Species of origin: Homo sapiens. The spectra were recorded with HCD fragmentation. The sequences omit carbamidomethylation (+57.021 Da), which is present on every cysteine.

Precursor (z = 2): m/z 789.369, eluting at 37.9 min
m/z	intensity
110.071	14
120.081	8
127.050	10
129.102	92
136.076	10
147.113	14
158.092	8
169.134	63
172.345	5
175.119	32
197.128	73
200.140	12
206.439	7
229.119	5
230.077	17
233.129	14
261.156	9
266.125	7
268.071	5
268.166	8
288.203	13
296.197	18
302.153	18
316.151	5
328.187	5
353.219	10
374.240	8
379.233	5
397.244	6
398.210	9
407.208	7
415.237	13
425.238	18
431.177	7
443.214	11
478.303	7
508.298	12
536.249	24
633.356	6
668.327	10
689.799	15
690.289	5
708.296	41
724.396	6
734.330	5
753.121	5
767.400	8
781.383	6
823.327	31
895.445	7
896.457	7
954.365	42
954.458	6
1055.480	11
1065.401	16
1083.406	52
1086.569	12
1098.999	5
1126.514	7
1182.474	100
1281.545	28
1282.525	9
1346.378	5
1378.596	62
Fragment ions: 175.12 y1 +R, 407.21 y3 +MT, 536.25 y4 +E, 708.30 y6 +GD, 823.33 y7 +D, 954.37 y8 +M, 1083.41 y9 +E, 1182.47 y10 +V, 1281.55 y11 +V, 1378.60 y12 +P, 689.80 y12^2, 200.14 b2 +AK, 158.09 y1-NH3, 690.29 y6-H2O, 1065.40 y9-H2O, 379.23 b4-NH3, 478.30 b5-NH3, 169.13 internal PV-CO, 197.13 internal PV, 229.12 internal VE, 296.20 internal PVV, 328.19 internal VVE, 425.24 internal PVVE
Sequences that fit:
- AKPVVEMDGDEMTR: 98%
Modifications: none; Molecular formula: C64H108N18O24S2; Matched intensity: 60%; Cleavages seen: 10 of 13; Protein's organism: Homo sapiens; Precursor neutral mass: 1576.723 Da